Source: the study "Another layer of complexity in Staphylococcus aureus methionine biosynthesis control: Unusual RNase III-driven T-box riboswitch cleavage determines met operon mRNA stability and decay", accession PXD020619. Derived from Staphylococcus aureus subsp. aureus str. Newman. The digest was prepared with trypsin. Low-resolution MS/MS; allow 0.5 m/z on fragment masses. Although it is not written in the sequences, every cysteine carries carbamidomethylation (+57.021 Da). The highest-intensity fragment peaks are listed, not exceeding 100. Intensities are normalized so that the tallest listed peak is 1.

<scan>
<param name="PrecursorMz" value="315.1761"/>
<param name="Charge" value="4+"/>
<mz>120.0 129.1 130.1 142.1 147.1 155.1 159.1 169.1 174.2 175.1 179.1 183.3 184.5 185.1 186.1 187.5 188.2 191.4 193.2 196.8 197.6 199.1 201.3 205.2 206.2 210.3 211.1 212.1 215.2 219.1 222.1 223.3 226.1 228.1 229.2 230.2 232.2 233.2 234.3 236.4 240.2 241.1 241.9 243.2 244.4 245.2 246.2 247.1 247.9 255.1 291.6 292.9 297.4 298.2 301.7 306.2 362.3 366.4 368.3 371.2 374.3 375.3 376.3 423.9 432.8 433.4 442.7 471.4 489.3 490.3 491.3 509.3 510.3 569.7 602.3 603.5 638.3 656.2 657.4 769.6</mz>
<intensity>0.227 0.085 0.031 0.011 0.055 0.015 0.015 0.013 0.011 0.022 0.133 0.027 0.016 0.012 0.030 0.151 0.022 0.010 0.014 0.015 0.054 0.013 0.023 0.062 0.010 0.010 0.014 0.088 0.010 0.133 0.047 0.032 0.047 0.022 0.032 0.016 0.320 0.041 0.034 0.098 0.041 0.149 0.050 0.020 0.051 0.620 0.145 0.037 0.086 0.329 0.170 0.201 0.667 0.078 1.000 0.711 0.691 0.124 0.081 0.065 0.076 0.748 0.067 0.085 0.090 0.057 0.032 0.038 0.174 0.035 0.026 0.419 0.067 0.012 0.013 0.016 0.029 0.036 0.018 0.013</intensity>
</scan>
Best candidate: QLEVLVSDQAR, probability 0.90
PTMs: none | Molecular formula: C53H92N16O19 | Calculated mass: 1256.6725 Da | Precursor mass error: +2.2 ppm | Matched intensity: 17% | Cleavages seen: 5 of 10 | Measured neutral mass: 1256.675 Da | Order not fixed by the main ion series: Q1-L2, V4-S7, Q9-A10
Assigned peaks:
| m/z | ion |
|---|---|
| 175.1 | y1 |
| 374.3 | y3 |
| 187.5 | y3^2 |
| 489.3 | y4 |
| 245.2 | y4^2 |
| 509.3 | y9^2 |
| 371.2 | b3 |
| 228.1 | y2-H2O |
| 490.3 | y4 13C |